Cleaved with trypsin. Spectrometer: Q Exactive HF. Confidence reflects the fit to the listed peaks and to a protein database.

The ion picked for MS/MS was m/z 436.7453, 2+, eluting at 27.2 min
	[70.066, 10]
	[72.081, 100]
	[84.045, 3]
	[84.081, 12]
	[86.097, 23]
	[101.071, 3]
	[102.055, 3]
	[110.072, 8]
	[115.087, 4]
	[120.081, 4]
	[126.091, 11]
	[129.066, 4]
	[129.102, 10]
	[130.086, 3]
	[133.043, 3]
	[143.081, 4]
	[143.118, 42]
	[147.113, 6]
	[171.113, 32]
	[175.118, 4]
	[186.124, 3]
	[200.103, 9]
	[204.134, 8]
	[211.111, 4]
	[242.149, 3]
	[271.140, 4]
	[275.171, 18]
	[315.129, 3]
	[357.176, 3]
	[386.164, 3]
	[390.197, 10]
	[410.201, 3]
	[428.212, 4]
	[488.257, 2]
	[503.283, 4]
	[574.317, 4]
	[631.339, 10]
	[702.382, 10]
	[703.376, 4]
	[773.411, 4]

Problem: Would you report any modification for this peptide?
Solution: No modifications to list.

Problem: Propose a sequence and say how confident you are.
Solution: VAAGALDAGK (confident)

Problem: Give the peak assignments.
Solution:
72.081	imm(V)
84.081	imm(K-NH3)
86.097	imm(L/I)
101.071	internal AG-CO
115.087	internal AA-CO
129.066	internal AG
129.102	y1-H2O
130.086	y1-NH3
143.081	internal AA
143.118	a2
147.113	y1
171.113	b2
186.124	y2-H2O
200.103	internal AAG
204.134	y2
242.149	b3
271.140	internal AAGA
275.171	y3
357.176	internal GALD
390.197	y4
503.283	y5
574.317	y6
631.339	y7
702.382	y8
773.411	y9

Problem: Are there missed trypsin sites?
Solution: None were missed.